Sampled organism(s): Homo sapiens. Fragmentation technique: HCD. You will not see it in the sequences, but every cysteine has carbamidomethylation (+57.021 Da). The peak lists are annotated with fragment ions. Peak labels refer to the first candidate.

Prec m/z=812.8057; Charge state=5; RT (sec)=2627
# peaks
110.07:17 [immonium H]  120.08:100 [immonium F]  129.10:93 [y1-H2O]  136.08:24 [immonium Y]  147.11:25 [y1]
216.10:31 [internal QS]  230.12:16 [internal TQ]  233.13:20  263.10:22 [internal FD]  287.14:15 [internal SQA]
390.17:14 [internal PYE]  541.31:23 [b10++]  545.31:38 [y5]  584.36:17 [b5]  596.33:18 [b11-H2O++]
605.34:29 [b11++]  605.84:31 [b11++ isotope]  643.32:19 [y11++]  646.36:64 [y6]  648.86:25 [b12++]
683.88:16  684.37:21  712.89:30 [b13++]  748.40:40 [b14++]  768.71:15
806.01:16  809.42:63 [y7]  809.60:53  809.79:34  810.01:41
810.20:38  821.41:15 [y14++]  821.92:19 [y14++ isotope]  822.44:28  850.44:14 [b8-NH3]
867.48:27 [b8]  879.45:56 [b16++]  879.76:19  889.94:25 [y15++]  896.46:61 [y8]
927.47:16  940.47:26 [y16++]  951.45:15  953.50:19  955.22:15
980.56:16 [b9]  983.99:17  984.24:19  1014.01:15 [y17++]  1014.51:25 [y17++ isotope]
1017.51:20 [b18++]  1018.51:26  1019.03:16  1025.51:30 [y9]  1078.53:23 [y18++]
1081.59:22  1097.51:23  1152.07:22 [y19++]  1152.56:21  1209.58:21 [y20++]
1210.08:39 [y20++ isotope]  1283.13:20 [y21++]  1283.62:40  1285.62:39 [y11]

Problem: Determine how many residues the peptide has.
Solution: It contains 35 residues.

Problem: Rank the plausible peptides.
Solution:
- KDLARPGEITQSQAFDFEFTHVEKPYESYTGQNVK [near certain]

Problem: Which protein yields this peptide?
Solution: Vacuolar protein sorting-associated protein 26B (VPS26B, Q4G0F5), residues 91 to 125.

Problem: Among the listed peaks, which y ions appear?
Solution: y1, y5, y6, y7, y8, y9, y11, y14, y15, y16, y17, y18, y19, y20 and y21.